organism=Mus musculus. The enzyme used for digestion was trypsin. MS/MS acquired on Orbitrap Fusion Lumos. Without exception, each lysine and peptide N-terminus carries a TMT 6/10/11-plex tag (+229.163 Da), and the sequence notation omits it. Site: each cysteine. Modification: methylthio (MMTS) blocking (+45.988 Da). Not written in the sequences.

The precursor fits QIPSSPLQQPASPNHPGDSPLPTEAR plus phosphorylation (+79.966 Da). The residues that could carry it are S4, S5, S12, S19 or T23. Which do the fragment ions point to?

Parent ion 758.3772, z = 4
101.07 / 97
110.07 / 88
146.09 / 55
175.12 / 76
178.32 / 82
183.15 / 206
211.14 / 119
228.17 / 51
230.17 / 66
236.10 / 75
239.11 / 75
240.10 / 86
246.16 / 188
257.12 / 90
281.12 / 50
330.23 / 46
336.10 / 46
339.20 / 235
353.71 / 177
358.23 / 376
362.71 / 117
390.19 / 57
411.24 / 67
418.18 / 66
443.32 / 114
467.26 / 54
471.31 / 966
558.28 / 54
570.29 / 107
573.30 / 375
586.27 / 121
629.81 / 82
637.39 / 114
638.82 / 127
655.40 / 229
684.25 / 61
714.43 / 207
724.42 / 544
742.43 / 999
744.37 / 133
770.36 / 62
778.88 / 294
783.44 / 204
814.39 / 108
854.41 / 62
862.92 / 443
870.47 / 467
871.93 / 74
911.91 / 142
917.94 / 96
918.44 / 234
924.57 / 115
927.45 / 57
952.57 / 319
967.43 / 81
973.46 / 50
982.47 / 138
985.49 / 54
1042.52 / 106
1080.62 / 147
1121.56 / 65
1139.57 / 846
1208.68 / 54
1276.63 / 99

Localization to S12 is in line with b5 at 742.43, b7 at 952.57 and b8 at 1080.62; localization to S5 is not. The ion evidence from y12^2 at 638.82, y14^2 at 744.37 and y8 at 870.47 matches a modified S12 and not a modification on S19. S12, not S4, is consistent with b4 at 655.40, b5 at 742.43 and b7 at 952.57. Localized to S12: QIPSSPLQQPAS[Phospho]PNHPGDSPLPTEAR.

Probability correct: 0.99
Peaks accounted for: imm. Q at 101.07, imm. H at 110.07, y1 at 175.12, int. IP-CO at 183.15, int. IP at 211.14, intact tag at 230.17, y2 at 246.16, int. QQ at 257.12, a1 at 330.23, int. PAS[Phospho] at 336.10, int. PLQ at 339.20, b1 at 358.23, a2 at 443.32, int. PLQQ at 467.26, b2 at 471.31, y11^2 at 570.29, y5 at 573.30, y12-H2O^2 at 629.81, b4-H2O at 637.39, y12^2 at 638.82, b4 at 655.40, int. PAS[Phospho]PNH at 684.25, a5 at 714.43, b5-H2O at 724.42, b5 at 742.43, y14^2 at 744.37, y15-H3PO4^2 at 778.88, y7 at 783.44, y16-H3PO4^2 at 814.39, y17-H3PO4^2 at 862.92, y8 at 870.47, y17^2 at 911.91, a7 at 924.57, b7 at 952.57, y18-NH3^2 at 967.43, y9 at 985.49, y10 at 1042.52, b8 at 1080.62, y11-H2O at 1121.56, y11 at 1139.57, b9 at 1208.68, y12 at 1276.63